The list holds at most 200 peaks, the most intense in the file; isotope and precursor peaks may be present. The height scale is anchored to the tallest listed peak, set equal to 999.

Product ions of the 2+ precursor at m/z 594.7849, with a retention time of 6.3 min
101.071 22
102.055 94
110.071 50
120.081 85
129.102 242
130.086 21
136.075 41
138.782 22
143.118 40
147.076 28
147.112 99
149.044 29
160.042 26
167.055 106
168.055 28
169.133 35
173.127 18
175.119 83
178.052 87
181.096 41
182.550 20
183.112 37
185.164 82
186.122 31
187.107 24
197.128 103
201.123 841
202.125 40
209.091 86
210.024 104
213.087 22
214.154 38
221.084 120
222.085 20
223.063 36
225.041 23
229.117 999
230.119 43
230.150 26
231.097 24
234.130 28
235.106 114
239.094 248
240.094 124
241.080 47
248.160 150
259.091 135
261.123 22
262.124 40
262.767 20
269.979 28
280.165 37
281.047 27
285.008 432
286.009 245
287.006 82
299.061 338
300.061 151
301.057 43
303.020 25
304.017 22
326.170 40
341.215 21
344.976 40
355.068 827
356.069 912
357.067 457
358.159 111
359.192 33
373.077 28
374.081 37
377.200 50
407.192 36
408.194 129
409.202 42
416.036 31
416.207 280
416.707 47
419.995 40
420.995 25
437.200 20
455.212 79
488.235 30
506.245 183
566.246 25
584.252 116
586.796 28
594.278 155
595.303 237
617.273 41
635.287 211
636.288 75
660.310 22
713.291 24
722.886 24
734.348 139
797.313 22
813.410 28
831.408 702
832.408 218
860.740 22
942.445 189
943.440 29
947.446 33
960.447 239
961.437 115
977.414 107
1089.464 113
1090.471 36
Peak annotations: 147.112 (y1); 635.287 (y5); 734.348 (y6); 831.408 (y7); 416.207 (y7^2); 960.447 (y8); 229.117 (b2); 358.159 (b3); 455.212 (b4); 129.102 (y1-H2O); 130.086 (y1-NH3); 617.273 (y5-H2O); 942.445 (y8-H2O); 437.200 (b4-H2O); 201.123 (a2); 326.170 (EPV internal); 102.055 (Imm-E); 202.125 (a2+i); 230.119 (b2+i); 416.707 (y7^2+i); 636.288 (y5+i); 832.408 (y7+i)
Proposed peptide: VEEPVTEEEK
Conf.: more likely than not, 80%
Alternative assignments: VEEPVETEEK - less likely, 15%
The peaks leave doubt about the order of one residue pair.
Neutral mass: 1187.555 Da

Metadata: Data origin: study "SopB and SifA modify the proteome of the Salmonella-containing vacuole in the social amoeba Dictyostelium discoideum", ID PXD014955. Organisms in this study: Dictyostelium discoideum and Salmonella enterica subsp. enterica serovar Typhimurium str. 14028S. Sample conditions: fraction: gel slice 2. Peptides were produced with trypsin as the protease. MS instrument: Q Exactive | fragmentation: HCD.